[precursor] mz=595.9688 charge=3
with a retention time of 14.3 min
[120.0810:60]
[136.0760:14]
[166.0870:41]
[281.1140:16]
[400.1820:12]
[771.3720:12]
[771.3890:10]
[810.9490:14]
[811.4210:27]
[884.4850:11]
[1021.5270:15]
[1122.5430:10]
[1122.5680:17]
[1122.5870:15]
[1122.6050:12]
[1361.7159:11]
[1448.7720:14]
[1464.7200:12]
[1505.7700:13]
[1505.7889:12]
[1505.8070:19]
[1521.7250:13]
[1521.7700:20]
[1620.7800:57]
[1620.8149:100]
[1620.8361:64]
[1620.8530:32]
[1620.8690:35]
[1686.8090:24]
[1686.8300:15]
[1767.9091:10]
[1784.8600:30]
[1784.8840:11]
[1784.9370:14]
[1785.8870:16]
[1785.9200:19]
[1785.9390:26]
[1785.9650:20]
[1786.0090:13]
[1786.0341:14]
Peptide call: VGDQVTHIRIQNSGDF
ID confidence: probable
Not ruled out: -
Modified residues: none
Chemical formula: C76H120N24O26
Theoretical neutral mass: 1784.8806 Da
Error: +2.2 ppm
Matched intensity: 34%
Cleavages seen: 6 of 15
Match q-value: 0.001
Organism: Homo sapiens
Neutral mass: 1784.885 Da
Peak annotations:
1620.81: b15
120.08: immonium F
166.09: y1
1686.81: y15
281.11: y2
1785.89: precursor
1448.77: b13
400.18: b4
1505.79: b14
1361.72: b12

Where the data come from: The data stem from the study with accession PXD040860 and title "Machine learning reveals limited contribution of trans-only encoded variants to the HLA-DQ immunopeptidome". Organism(s): Homo sapiens. Recorded for this sample: run type: fraction series; strain: IHW09072; material: HLA-homozygous B lymphoblastoid cells; medium: RPMI with 15% fetal bovine serum and sodium pyruvate; extract: HLA-DQ-bound peptides (SPVL3 antibody affinity eluate); fraction: RP-HPLC fraction 20. Enzyme field: none; sample not digested. Acquisition instrument: TripleTOF 5600.